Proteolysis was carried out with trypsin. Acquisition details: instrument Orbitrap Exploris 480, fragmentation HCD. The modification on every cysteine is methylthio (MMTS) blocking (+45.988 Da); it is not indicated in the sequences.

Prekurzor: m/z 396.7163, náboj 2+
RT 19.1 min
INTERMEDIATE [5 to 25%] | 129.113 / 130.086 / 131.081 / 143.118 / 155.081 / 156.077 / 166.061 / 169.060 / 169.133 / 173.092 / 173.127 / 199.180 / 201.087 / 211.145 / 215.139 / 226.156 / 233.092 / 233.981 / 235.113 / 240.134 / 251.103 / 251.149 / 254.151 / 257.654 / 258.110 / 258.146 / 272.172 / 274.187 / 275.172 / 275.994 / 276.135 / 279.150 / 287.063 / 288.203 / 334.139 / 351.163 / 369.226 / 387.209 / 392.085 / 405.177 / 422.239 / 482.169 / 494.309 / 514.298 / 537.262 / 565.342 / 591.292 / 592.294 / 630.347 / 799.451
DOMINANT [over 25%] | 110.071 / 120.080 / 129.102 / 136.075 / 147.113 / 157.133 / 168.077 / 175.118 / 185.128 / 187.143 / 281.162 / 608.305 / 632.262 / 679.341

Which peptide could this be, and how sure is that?
LAADFQK
Assignment confidence: 99%

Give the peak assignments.
Imm-F	120.080
y1-H2O	129.102
y1-NH3	130.086
y1	147.113
a2	157.133
b2	185.128
internal-AAD	258.110
y2-NH3	258.146
y2	275.172
internal-ADF	334.139
internal-AADF	405.177
y3	422.239
y4	537.262
y5	608.305
y6	679.341

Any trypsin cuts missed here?
Count: 0.

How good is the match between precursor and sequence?
Compared with the calculated m/z (396.7162), the error amounts to +0.4 ppm.

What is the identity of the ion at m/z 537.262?
m/z 537.262 is labelled y4, which refers to the last 4 residues (DFQK), charge 1+.

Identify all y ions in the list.
y1, y2, y3, y4, y5 and y6.